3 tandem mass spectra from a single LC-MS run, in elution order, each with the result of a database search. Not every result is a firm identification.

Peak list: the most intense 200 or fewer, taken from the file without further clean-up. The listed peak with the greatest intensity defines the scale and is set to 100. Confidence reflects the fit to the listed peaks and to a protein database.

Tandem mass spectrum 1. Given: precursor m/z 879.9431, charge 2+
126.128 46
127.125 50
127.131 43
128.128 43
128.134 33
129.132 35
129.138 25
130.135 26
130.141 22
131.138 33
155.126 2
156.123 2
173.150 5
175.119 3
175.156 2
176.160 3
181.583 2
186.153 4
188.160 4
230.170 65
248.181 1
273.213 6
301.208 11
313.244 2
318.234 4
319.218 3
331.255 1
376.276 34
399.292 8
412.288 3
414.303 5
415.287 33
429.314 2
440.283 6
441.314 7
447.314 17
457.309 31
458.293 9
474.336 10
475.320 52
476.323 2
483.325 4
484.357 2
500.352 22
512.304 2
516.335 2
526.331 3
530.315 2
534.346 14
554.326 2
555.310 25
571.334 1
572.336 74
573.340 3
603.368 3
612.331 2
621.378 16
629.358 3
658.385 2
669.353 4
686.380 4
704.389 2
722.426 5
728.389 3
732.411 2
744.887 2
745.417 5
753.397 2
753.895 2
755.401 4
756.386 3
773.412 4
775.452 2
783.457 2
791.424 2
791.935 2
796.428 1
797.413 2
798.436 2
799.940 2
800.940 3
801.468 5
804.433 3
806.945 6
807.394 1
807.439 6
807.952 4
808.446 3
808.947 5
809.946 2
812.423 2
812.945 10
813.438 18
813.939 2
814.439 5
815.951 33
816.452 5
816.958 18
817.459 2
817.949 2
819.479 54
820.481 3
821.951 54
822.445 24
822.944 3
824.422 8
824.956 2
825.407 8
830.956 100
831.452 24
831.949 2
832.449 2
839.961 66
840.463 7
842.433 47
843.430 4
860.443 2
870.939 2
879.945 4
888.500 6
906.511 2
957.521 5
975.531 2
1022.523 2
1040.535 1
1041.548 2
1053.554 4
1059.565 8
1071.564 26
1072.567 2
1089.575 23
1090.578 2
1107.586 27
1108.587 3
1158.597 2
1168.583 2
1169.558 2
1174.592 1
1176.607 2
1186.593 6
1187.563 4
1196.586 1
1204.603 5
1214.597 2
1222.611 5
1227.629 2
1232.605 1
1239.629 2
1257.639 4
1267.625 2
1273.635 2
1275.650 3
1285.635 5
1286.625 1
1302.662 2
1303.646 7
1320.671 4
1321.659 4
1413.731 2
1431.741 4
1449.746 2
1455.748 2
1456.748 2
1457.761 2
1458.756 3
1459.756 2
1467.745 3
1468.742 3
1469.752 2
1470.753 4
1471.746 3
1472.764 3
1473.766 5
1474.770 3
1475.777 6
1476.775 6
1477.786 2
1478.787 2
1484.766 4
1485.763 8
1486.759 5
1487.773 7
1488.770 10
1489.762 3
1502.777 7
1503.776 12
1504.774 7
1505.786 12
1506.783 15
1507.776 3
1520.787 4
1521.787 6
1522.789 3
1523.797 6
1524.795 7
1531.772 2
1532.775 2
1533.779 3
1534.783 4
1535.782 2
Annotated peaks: y1 = 376.276, y2 = 447.314, y3 = 534.346, y4 = 621.378, y5 = 722.426, y6 = 819.479, y10 = 1187.563, b1 = 301.208, b2 = 457.309, b3 = 572.336, b4 = 629.358, b5 = 686.380, b6 = 773.412, y3-H2O = 516.335, y4-H2O = 603.368, y6-H2O = 801.468, y7-H3PO4 = 888.500, y8-H3PO4 = 975.531, y10-H3PO4 = 1089.575, y11-H3PO4 = 1204.603, b2-NH3 = 440.283, b3-H2O = 554.326, b3-NH3 = 555.310, b4-NH3 = 612.331, b5-NH3 = 669.353, b6-H2O = 755.401, b6-NH3 = 756.386, b7-H3PO4 = 842.433, b9-H3PO4 = 1040.535, b11-H3PO4 = 1214.597, b12-H3PO4 = 1285.635, a1 = 273.213, a2 = 429.314, a5 = 658.385, a6 = 745.417, parent-H3PO4++ = 830.956, parent-H2O++ = 870.939, parent++ = 879.945, intact tag = 230.170, reporter ion = 126.128, reporter ion = 127.125, reporter ion = 127.131, reporter ion = 128.128, reporter ion = 128.134, reporter ion = 129.132, reporter ion = 129.138, reporter ion = 130.135, reporter ion = 130.141, reporter ion = 131.138, b3 iso1 = 573.340, y6 iso1 = 820.481, parent-H3PO4++ iso1 = 831.452, parent-H3PO4++ iso2 = 831.949, parent-H3PO4++ iso3 = 832.449, b7-H3PO4 iso1 = 843.430, y10-H3PO4 iso1 = 1090.578
Best match: [TMT6plex]-ARDGGSS[Phospho]PTSSAK[TMT6plex]
Est. probability: 98%
Competing matches: none close
Modifications: a TMT 6/10/11-plex tag on the N-terminus, phosphorylation on S7 and a TMT 6/10/11-plex tag on K13; Calculated monoisotopic mass: 1757.8715 Da; Species: Plasmodium falciparum

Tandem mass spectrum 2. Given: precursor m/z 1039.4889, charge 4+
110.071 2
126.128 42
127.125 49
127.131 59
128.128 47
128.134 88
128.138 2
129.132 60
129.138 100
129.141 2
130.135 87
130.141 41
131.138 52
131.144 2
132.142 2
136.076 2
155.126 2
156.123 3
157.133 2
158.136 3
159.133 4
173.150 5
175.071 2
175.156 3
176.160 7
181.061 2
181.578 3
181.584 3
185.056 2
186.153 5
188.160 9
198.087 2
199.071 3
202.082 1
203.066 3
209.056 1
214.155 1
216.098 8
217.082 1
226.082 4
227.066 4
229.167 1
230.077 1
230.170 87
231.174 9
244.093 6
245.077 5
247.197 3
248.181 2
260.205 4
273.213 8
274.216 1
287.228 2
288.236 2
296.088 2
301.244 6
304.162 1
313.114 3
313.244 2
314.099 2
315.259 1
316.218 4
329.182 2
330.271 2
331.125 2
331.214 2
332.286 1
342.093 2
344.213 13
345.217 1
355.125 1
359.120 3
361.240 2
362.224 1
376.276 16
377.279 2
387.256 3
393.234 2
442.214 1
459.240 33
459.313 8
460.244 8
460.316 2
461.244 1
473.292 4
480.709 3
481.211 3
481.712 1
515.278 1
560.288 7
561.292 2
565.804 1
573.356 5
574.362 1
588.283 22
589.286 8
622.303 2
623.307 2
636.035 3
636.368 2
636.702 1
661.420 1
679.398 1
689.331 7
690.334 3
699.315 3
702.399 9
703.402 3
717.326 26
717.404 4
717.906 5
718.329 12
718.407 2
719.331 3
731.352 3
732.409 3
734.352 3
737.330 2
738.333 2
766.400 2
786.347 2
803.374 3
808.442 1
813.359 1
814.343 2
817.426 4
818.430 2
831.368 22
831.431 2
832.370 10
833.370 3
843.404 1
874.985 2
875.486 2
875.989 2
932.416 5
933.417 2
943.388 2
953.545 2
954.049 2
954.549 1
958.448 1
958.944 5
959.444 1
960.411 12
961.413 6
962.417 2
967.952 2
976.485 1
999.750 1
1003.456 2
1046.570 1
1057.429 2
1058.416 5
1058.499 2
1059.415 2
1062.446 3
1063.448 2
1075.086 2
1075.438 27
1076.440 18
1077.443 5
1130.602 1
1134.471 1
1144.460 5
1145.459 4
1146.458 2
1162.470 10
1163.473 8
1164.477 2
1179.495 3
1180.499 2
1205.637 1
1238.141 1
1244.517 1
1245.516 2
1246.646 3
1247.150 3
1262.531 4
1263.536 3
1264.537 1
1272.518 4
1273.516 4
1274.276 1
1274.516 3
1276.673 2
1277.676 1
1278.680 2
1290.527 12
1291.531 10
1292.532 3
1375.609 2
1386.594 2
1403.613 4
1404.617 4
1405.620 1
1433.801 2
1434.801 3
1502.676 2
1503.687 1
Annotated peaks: y1 = 376.276, y4 = 766.400, b1 = 344.213, b2 = 459.240, b3 = 588.283, b4 = 717.326, b5 = 831.368, b6 = 960.411, b7 = 1075.438, b8 = 1162.470, b9 = 1290.527, b10 = 1403.613, b11 = 1502.676, y2-CH4SO = 459.313, y3-CH4SO = 573.356, y4-CH4SO = 702.399, y5-CH4SO = 817.426, y9-CH4SO = 1433.801, b2-NH3 = 442.214, b4-H2O = 699.315, b5-H2O = 813.359, b5-NH3 = 814.343, b6-NH3 = 943.388, b7-H2O = 1057.429, b7-NH3 = 1058.416, b8-H2O = 1144.460, b9-H2O = 1272.518, b10-NH3 = 1386.594, a1 = 316.218, a3 = 560.288, a4 = 689.331, a5 = 803.374, a6 = 932.416, a8 = 1134.471, a9 = 1262.531, internal-DS-CO = 175.071, internal-DS-H2O = 185.056, internal-SQ-H2O = 198.087, internal-DS = 203.066, internal-SQ = 216.098, internal-DE-CO = 217.082, internal-EN-H2O = 226.082, internal-DE-H2O = 227.066, internal-EN = 244.093, internal-DE = 245.077, internal-DSQ-H2O = 313.114, internal-SQL = 329.182, internal-DSQ = 331.125, internal-NED = 359.120, internal-DK[TMT6plex] = 473.292, intact tag = 230.170, reporter ion = 126.128, reporter ion = 127.125, reporter ion = 127.131, reporter ion = 128.128, reporter ion = 128.134, reporter ion = 128.138, reporter ion = 129.132, reporter ion = 129.138, reporter ion = 129.141, reporter ion = 130.135, reporter ion = 130.141, reporter ion = 131.138, reporter ion = 131.144, reporter ion iso1 = 132.142, intact tag iso1 = 231.174, b1 iso1 = 345.217, y1 iso1 = 377.279, b2 iso1 = 460.244, y2-CH4SO iso1 = 460.316, b2 iso2 = 461.244, a3 iso1 = 561.292, y3-CH4SO iso1 = 574.362, b3 iso1 = 589.286, a4 iso1 = 690.334, y4-CH4SO iso1 = 703.402, b4 iso1 = 718.329, b4 iso2 = 719.331, y5-CH4SO iso1 = 818.430, b5 iso1 = 832.370, b5 iso2 = 833.370, a6 iso1 = 933.417, b6 iso1 = 961.413, b6 iso2 = 962.417, b7-NH3 iso1 = 1059.415, b7 iso1 = 1076.440, b7 iso2 = 1077.443, b8-H2O iso1 = 1145.459, b8-H2O iso2 = 1146.458, b8 iso1 = 1163.473, b8 iso2 = 1164.477, a9 iso1 = 1263.536, a9 iso2 = 1264.537, b9-H2O iso1 = 1273.516, b9-H2O iso2 = 1274.516, b9 iso1 = 1291.531, b9 iso2 = 1292.532, b10 iso1 = 1404.617, b10 iso2 = 1405.620, y9-CH4SO iso1 = 1434.801, b11 iso1 = 1503.687
Best match: [TMT6plex]-NDEENEDSQLVTNEGS[Phospho]DK[TMT6plex]DASTK[TMT6plex]DENM[Oxidation]K[TMT6plex]
Est. probability: 30%
Competing matches: [TMT6plex]-NDEENEDSQLVT[Phospho]NEGSDK[TMT6plex]DASTK[TMT6plex]DENM[Oxidation]K[TMT6plex] (25%); [TMT6plex]-NDEENEDSQLVTNEGSDK[TMT6plex]DAS[Phospho]TK[TMT6plex]DENM[Oxidation]K[TMT6plex] (20%); [TMT6plex]-NDEENEDSQLVTNEGSDK[TMT6plex]DAST[Phospho]K[TMT6plex]DENM[Oxidation]K[TMT6plex] (15%)
The site of the modification is ambiguous.
Species: Plasmodium falciparum

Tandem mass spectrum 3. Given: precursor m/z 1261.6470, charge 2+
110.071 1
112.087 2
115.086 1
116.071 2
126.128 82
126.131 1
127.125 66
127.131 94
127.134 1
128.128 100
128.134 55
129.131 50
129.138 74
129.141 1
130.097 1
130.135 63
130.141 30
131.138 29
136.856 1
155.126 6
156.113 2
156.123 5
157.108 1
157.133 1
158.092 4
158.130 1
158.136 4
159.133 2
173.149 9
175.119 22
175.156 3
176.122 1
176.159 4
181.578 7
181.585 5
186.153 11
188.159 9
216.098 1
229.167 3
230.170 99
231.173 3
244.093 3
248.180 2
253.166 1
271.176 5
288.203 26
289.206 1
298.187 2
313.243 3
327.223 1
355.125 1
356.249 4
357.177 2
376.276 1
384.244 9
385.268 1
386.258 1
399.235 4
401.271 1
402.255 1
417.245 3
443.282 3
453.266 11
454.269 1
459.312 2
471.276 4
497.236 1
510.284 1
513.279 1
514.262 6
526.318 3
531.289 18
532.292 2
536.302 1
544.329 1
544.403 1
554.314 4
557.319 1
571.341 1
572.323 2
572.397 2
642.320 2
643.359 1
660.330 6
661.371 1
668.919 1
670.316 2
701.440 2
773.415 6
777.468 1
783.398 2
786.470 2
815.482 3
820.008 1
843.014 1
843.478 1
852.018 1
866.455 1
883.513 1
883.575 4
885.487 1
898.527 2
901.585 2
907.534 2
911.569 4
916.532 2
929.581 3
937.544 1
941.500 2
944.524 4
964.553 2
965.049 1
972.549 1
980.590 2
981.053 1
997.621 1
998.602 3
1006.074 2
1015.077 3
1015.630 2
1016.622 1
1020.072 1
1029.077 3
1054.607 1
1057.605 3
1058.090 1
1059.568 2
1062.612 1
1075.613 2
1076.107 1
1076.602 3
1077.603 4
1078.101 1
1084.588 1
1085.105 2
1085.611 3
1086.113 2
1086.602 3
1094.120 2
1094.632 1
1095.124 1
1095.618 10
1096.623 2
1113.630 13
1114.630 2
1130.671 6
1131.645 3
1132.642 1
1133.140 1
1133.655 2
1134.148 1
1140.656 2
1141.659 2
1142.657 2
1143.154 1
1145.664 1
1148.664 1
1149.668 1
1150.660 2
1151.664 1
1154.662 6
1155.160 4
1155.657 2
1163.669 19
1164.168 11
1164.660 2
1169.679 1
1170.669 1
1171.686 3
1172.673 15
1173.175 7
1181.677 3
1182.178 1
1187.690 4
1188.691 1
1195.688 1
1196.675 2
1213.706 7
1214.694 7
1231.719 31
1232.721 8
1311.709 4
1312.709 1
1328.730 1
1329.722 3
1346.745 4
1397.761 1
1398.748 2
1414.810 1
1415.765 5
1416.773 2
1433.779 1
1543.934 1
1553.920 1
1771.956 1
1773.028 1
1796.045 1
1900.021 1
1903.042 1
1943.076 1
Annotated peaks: y1 = 175.119, y2 = 288.203, y3 = 417.245, y4 = 531.289, y5 = 660.330, y6 = 773.415, y7 = 1130.671, b1 = 327.223, b2 = 384.244, b3 = 471.276, b4 = 572.323, b5 = 929.581, y1-H2O = 157.108, y1-NH3 = 158.092, y2-NH3 = 271.176, y3-H2O = 399.235, y4-H2O = 513.279, y4-NH3 = 514.262, y5-H2O = 642.320, y8-H3PO4 = 1213.706, y9-H3PO4 = 1328.730, b3-H2O = 453.266, b4-H2O = 554.314, b5-H2O = 911.569, b6-H3PO4 = 998.602, b7-H3PO4 = 1113.630, b7-H3PO4++ = 557.319, a2 = 356.249, a3 = 443.282, a4 = 544.329, a5 = 901.585, internal-LEN = 357.177, imm R-NH3 = 112.087, intact tag = 230.170, reporter ion = 126.128, reporter ion = 126.131, reporter ion = 127.125, reporter ion = 127.131, reporter ion = 127.134, reporter ion = 128.128, reporter ion = 128.134, reporter ion = 129.131, reporter ion = 129.138, reporter ion = 129.141, reporter ion = 130.135, reporter ion = 130.141, reporter ion = 131.138, y1 iso1 = 176.122, intact tag iso1 = 231.173, y2 iso1 = 289.206, b3-H2O iso1 = 454.269, y4 iso1 = 532.292, b7-H3PO4 iso1 = 1114.630
Best match: [TMT6plex]-PGSTK[TMT6plex]S[Phospho]DT[Phospho]K[TMT6plex]LENEIR
Est. probability: 55%
Competing matches: [TMT6plex]-PGST[Phospho]K[TMT6plex]S[Phospho]DTK[TMT6plex]LENEIR (20%); [TMT6plex]-PGS[Phospho]TK[TMT6plex]S[Phospho]DTK[TMT6plex]LENEIR (10%); [TMT6plex]-PGST[Phospho]K[TMT6plex]SDT[Phospho]K[TMT6plex]LENEIR (5%)
The site of the modification is ambiguous.
Species: Plasmodium falciparum

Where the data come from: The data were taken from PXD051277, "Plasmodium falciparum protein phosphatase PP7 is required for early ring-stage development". The material is from Plasmodium falciparum 3D7. Experimental condition: strain: 3D7 DiCre PP7-HA:loxP; material: schizonts (saponin-lysed parasite pellet); medium: RPMI 1640 with Albumax II in human erythrocytes; extract: SMOAC phosphopeptide enrichment, basic reversed-phase fractionation; tmt channels: vehicle (DMSO) vs rapamycin-induced PP7 disruption, 5 each; fraction: fraction 4. For digestion, trypsin was used. Mass spectrometer Orbitrap Eclipse, fragmentation HCD.